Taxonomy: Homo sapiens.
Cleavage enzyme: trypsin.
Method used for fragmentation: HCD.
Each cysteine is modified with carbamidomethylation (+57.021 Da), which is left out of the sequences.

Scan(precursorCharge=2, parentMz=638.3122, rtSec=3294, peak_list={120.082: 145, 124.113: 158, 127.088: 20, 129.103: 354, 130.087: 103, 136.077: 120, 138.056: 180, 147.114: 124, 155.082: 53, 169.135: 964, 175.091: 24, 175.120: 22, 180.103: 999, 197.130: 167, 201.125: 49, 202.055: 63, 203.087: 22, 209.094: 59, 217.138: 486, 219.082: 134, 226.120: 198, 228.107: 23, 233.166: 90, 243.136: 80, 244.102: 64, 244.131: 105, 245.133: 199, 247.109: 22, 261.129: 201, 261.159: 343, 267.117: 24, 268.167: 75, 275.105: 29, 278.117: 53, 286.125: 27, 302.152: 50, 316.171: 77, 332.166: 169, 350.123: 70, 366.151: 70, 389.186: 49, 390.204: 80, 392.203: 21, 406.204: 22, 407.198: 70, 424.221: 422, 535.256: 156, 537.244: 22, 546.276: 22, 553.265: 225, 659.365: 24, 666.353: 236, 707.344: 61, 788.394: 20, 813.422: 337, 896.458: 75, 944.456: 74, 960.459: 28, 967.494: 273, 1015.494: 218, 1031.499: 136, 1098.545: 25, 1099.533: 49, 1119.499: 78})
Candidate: LM(ox)AMFLEYNK
Chance of being right: 75%
Also possible: LMAM(ox)FLEYNK [20%]
From protein: ER degradation-enhancing alpha-mannosidase-like protein 2 (EDEM2, Q9BV94); Protein positions: 276-285
Annotation (top candidate):
120.082 imm F
129.103 y1-H2O
130.087 y1-NH3
136.077 imm Y
147.114 y1
197.130 b2-CH4SO
244.131 y2-NH3
261.129 b2
261.159 y2
268.167 b3-CH4SO
332.166 b3
350.123 internal M(ox)AM
390.204 internal FLE
392.203 internal MFL
407.198 y3-NH3
424.221 y3
535.256 y4-H2O
546.276 b5-CH4SO
553.265 y4
659.365 b6-CH4SO
666.353 y5
813.422 y6
944.456 y7
1015.494 y8